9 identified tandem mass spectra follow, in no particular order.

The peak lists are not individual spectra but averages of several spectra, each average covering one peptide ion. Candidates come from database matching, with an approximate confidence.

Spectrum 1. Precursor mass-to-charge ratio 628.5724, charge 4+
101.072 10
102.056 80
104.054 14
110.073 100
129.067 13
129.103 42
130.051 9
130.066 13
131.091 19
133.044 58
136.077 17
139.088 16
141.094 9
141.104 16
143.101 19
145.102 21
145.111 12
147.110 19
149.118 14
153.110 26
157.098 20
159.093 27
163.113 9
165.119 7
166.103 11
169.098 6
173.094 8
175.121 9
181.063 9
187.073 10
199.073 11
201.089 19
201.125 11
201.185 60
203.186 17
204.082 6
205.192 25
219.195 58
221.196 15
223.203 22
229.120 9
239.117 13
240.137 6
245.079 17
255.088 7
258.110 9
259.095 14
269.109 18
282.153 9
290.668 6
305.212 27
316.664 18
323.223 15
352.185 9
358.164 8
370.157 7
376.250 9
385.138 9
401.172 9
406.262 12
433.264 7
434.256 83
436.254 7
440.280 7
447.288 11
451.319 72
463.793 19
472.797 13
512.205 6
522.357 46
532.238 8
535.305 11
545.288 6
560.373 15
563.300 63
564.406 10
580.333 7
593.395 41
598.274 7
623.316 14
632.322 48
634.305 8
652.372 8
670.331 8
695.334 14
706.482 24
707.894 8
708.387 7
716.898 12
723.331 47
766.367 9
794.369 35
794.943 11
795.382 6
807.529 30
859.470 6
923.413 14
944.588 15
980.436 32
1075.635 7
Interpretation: [iTRAQ8plex]-EEC[Carbamidomethyl]AEGVEDIMHTLAAK[iTRAQ8plex]
Certainty: almost certain
Could also be: none found
Bond coverage: 15 of 16 | Organism: Escherichia coli
Marked peaks:
ion	m/z
immonium E	102.056
immonium M	104.054
immonium H	110.073
immonium C(cam)	133.044
internal AEG	258.110
intact tag	305.212
internal EDI	358.164
internal MHT	370.157
internal GVED	401.172
a1	406.262
b1	434.256
y1	451.319
y6-H2O++	463.793
y6++	472.797
y2	522.357
a2	535.305
b2-H2O	545.288
b2	563.300
y3	593.395
y9++	652.372
a3	695.334
y4	706.482
y10-H2O++	707.894
y10-NH3++	708.387
y10++	716.898
b3	723.331
a4	766.367
b4	794.369
y12++	794.943
b4 M+1	795.382
y5	807.529
y13++	859.470
b5	923.413
y6	944.588
b6	980.436
y7	1075.635

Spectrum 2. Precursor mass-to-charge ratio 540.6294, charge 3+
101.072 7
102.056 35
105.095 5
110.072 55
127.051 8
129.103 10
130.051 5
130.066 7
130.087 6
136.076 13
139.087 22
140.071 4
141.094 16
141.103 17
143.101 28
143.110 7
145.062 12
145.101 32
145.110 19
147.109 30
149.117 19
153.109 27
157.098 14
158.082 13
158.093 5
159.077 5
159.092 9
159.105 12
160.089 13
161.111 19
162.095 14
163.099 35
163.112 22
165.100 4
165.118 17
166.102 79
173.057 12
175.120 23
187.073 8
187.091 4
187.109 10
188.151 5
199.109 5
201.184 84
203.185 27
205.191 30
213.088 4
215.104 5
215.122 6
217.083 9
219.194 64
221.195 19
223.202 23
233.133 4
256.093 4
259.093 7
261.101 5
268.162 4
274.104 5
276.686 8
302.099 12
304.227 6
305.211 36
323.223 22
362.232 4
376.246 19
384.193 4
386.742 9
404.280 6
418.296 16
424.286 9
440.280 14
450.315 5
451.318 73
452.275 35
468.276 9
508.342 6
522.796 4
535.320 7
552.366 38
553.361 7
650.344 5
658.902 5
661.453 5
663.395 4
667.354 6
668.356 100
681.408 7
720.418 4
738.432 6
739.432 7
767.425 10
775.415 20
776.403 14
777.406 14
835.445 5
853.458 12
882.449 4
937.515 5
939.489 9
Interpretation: [iTRAQ8plex]-FTDVN[Deamidated]GETK[iTRAQ8plex]
Certainty: almost certain
Could also be: none found
Bond coverage: 6 of 8 | Organism: Escherichia coli
Marked peaks:
ion	m/z
immonium E	102.056
y2++	276.686
internal N[Deamidated]GE	302.099
intact tag	305.211
a1	424.286
y1	451.318
b2-H2O	535.320
y2	552.366
y2 M+1	553.361
b3-H2O	650.344
y3-H2O	663.395
b3	668.356
y3	681.408
y4-H2O	720.418
y4	738.432
a4	739.432
b4	767.425
y5-H2O	835.445
y5	853.458
b5	882.449

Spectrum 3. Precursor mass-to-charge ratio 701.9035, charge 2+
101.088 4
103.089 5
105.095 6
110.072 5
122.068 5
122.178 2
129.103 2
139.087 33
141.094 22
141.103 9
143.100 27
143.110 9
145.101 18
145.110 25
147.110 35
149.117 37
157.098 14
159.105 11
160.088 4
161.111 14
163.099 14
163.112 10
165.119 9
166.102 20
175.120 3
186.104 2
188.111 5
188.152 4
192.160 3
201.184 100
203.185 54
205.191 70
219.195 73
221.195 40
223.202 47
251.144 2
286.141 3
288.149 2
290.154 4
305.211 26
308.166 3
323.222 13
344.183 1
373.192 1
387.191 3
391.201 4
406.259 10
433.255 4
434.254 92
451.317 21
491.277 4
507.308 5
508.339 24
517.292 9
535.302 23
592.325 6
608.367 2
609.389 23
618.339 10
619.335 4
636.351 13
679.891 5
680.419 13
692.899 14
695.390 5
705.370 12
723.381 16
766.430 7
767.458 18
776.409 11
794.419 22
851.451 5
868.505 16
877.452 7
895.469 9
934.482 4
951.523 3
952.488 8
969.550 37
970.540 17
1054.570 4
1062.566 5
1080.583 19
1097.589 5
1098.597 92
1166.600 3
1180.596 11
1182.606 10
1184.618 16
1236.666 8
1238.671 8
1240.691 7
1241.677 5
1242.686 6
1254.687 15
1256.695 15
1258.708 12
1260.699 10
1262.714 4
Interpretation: [iTRAQ8plex]-ETTSATGK[iTRAQ8plex]
Certainty: almost certain
Could also be: none found
Bond coverage: 7 of 7 | Organism: Escherichia coli
Marked peaks:
ion	m/z
intact tag	305.211
a1	406.259
b1	434.254
y1	451.317
a2	507.308
y2	508.339
b2-H2O	517.292
b2	535.302
y3	609.389
b3-H2O	618.339
b3-H2O M+1	619.335
b3	636.351
y4	680.419
prec-H2O++	692.899
a4	695.390
b4-H2O	705.370
b4	723.381
a5	766.430
y5	767.458
b5-H2O	776.409
b5	794.419
y6	868.505
b6-H2O	877.452
b6	895.469
b7-H2O	934.482
b7	952.488
y7	969.550
y7 M+1	970.540

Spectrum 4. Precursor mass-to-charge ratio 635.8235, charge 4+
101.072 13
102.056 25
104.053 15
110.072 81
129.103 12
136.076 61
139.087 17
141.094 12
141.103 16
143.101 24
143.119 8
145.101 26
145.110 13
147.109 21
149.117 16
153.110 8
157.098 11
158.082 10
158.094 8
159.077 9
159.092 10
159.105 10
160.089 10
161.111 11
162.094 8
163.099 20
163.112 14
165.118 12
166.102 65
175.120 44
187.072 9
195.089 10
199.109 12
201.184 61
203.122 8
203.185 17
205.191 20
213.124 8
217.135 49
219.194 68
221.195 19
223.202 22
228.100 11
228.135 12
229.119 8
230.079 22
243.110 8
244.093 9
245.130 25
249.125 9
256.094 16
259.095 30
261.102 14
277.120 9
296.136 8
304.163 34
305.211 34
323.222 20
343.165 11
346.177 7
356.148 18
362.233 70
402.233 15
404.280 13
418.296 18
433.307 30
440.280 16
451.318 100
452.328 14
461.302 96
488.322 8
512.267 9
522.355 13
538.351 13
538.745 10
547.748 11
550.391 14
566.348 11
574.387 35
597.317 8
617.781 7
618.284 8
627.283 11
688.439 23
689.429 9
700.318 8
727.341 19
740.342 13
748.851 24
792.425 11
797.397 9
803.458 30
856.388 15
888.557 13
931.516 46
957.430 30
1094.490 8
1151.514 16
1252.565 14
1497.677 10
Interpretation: [iTRAQ8plex]-GVINDAGIPFTGHTEFFEER
Certainty: almost certain
Could also be: none found
Bond coverage: 16 of 19 | Organism: Escherichia coli
Marked peaks:
ion	m/z
immonium E	102.056
immonium H	110.072
y1-NH3	158.094
y1	175.120
internal DAG	244.093
internal TGH	296.136
y2	304.163
intact tag	305.211
internal IND	343.165
internal PFT	346.177
b1	362.233
a2	433.307
b2	461.302
y8-H2O++	538.745
y8++	547.748
b3	574.387
y10-H2O++	617.781
y16+++	618.284
b4	688.439
y11++	700.318
y5	727.341
y12++	748.851
b13++	792.425
b5	803.458
y6	856.388
b7	931.516
y7	957.430
y8	1094.490
y9	1151.514
y10	1252.565

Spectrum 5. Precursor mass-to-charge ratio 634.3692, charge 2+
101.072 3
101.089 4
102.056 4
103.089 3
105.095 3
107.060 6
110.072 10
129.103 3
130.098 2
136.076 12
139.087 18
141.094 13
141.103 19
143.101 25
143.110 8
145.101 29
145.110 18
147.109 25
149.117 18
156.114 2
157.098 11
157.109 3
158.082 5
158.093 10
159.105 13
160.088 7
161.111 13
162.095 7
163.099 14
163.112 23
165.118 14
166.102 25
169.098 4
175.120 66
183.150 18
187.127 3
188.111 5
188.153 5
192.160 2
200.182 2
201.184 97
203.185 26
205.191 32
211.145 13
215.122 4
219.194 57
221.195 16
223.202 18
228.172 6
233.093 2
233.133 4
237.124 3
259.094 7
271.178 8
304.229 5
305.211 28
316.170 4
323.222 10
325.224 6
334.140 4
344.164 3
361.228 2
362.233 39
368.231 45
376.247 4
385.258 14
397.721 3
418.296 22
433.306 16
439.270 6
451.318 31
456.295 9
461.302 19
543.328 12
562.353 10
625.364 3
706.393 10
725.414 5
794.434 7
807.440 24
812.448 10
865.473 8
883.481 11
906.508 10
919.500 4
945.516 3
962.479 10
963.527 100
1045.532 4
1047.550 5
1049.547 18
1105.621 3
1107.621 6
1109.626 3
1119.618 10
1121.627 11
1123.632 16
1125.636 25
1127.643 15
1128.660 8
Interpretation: [iTRAQ8plex]-GVTYSAPLR
Certainty: almost certain
Could also be: none found
Bond coverage: 7 of 8 | Organism: Escherichia coli
Marked peaks:
ion	m/z
immonium Y	136.076
y1-H2O	157.109
y1-NH3	158.093
y1	175.120
y2-NH3	271.178
intact tag	305.211
b1	362.233
y3-NH3	368.231
y3	385.258
a2	433.306
y4-NH3	439.270
y4	456.295
b2	461.302
y5	543.328
b3	562.353
prec-H2O++	625.364
y6	706.393
b4	725.414
b5-H2O	794.434
y7	807.440
b5	812.448
b6-H2O	865.473
b6	883.481
y8	906.508

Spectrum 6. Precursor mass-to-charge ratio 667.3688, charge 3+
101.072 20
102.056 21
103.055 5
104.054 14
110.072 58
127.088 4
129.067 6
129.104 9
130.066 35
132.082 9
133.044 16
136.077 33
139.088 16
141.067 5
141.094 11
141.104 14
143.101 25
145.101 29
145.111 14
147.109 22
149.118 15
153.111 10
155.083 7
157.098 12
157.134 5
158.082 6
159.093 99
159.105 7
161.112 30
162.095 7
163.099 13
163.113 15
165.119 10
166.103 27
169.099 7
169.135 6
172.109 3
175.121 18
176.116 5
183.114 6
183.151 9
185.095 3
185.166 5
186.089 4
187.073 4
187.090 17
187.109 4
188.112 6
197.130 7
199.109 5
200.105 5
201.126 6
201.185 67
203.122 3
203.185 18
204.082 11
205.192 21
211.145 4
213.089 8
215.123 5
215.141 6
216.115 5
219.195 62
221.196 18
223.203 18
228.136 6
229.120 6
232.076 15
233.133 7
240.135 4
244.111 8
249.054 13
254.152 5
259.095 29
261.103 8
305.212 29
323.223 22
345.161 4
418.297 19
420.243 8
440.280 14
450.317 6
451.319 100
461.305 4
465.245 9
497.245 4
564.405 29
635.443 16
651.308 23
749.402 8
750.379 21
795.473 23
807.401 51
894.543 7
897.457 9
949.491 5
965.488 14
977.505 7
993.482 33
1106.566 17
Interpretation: [iTRAQ8plex]-C[Carbamidomethyl]GEVGWLVC[Carbamidomethyl]AIK[iTRAQ8plex]
Certainty: almost certain
Could also be: none found
Bond coverage: 10 of 11 | Organism: Escherichia coli
Marked peaks:
ion	m/z
immonium E	102.056
immonium C(cam)	133.044
immonium W	159.093
intact tag	305.212
internal C[Carbamidomethyl]AI	345.161
y1	451.319
b1	465.245
y2	564.405
y3	635.443
b3	651.308
b4	750.379
y4	795.473
b5	807.401
y5	894.543
a6	965.488
b6	993.482
b7	1106.566

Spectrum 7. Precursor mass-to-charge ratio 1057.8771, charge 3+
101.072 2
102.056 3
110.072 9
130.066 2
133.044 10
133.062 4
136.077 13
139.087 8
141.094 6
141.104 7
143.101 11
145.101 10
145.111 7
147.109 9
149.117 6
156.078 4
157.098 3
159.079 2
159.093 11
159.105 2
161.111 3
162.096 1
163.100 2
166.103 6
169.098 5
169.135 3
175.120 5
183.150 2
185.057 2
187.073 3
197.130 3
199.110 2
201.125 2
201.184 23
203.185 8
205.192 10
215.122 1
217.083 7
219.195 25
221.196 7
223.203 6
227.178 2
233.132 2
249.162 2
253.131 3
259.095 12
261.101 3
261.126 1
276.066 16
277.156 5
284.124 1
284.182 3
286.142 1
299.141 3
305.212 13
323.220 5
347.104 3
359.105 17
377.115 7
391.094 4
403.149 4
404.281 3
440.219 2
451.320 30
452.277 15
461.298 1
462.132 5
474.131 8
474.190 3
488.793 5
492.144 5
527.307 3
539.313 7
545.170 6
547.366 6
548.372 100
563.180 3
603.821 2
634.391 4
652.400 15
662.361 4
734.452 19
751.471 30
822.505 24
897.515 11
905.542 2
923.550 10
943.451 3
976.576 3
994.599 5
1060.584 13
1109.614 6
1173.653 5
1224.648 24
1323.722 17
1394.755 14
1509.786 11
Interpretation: [iTRAQ8plex]-FSLVATADDVADC[Carbamidomethyl]DTLIYYWPK[iTRAQ8plex]
Certainty: almost certain
Could also be: none found
Bond coverage: 18 of 21 | Organism: Escherichia coli
Marked peaks:
ion	m/z
immonium C(cam)	133.044
immonium Y	136.077
internal AD-CO	159.079
immonium W	159.093
internal AD	187.073
internal SL	201.125
internal DT	217.083
internal LI	227.178
internal IY-CO	249.162
internal DC[Carbamidomethyl]	276.066
internal IY	277.156
internal DVA	286.142
intact tag	305.212
internal ADC[Carbamidomethyl]	347.104
internal C[Carbamidomethyl]DT-H2O	359.105
internal C[Carbamidomethyl]DT	377.115
internal DC[Carbamidomethyl]D	391.094
internal TADD	403.149
internal IYY	440.219
y1	451.320
b1	452.277
internal ADC[Carbamidomethyl]D	462.132
internal DC[Carbamidomethyl]DT	492.144
b2	539.313
y2	548.372
b3-H2O	634.391
b3	652.400
y3	734.452
b4	751.471
b5	822.505
y4	897.515
b6-H2O	905.542
b6	923.550
b7-H2O	976.576
b7	994.599
y5	1060.584
b8	1109.614
y6	1173.653
b9	1224.648
b10	1323.722
b11	1394.755
b12	1509.786

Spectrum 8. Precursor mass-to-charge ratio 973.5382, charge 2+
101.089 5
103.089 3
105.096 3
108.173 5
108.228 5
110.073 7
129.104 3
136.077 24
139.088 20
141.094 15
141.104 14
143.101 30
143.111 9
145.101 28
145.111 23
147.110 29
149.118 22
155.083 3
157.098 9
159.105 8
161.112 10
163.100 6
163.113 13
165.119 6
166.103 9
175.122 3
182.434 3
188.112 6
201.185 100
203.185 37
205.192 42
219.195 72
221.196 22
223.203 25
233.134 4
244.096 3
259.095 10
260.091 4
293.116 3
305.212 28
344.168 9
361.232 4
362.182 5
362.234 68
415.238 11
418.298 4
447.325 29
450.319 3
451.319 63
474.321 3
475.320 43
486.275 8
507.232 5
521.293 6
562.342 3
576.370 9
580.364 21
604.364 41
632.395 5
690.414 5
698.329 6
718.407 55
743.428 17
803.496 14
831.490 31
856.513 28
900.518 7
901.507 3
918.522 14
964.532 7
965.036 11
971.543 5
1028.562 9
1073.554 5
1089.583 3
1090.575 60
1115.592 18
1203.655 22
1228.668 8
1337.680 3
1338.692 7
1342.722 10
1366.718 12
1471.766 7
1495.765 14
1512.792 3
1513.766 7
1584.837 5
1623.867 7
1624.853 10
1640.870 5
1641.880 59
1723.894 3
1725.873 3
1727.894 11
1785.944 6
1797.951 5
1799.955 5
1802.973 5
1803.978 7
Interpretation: [iTRAQ8plex]-GLENLSGDLYEK[iTRAQ8plex]
Certainty: almost certain
Could also be: none found
Bond coverage: 11 of 11 | Organism: Escherichia coli
Marked peaks:
ion	m/z
immonium Y	136.077
internal EN	244.096
internal SGD	260.091
internal YE	293.116
intact tag	305.212
b1	362.234
a2	447.325
y1	451.319
b2	475.320
a3	576.370
y2	580.364
b3	604.364
a4	690.414
b4	718.407
y3	743.428
a5	803.496
b5	831.490
y4	856.513
b6-H2O	900.518
b6-H2O M+1	901.507
b6	918.522
prec-H2O++	964.532
prec-NH3++	965.036
y5	971.543
y6	1028.562
b8-NH3	1073.554
b8	1090.575
y7	1115.592
b9	1203.655
y8	1228.668
y9	1342.722
b10	1366.718
y10	1471.766
b11	1495.765
y11	1584.837

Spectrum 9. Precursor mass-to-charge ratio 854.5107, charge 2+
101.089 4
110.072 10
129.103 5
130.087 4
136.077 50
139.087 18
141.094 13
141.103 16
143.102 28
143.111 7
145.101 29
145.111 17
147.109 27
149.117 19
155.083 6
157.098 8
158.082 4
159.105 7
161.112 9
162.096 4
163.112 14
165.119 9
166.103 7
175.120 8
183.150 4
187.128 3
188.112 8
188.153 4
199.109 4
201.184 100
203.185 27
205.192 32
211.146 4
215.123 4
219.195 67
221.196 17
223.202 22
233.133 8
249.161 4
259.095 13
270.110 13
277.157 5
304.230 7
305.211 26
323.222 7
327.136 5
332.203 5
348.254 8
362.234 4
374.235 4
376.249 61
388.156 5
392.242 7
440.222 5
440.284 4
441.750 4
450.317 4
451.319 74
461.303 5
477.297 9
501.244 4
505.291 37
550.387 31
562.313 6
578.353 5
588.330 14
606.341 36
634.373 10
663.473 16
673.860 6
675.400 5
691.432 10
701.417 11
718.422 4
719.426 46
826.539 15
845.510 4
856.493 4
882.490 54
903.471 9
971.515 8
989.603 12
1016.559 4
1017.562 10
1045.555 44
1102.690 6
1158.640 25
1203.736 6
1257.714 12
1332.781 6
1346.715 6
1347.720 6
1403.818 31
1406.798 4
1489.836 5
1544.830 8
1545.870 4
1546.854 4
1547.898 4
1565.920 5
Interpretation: [iTRAQ8plex]-AETLYYIVK[iTRAQ8plex]
Certainty: almost certain
Could also be: none found
Bond coverage: 8 of 8 | Organism: Escherichia coli
Marked peaks:
ion	m/z
immonium Y	136.077
internal LY-CO	249.161
internal LY	277.157
intact tag	305.211
internal YY	327.136
a1	348.254
b1	376.249
internal LYY	440.222
y1	451.319
a2	477.297
b2	505.291
y2	550.387
a3	578.353
b3-H2O	588.330
b3	606.341
y3	663.473
a4	691.432
b4-H2O	701.417
b4	719.426
y4	826.539
prec-H2O++	845.510
b5	882.490
y5	989.603
a6	1017.562
b6	1045.555
y6	1102.690
b7	1158.640
y7	1203.736
b8	1257.714
y8	1332.781

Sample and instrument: The sample analysed here came from Escherichia coli. The spectra were recorded with HCD fragmentation.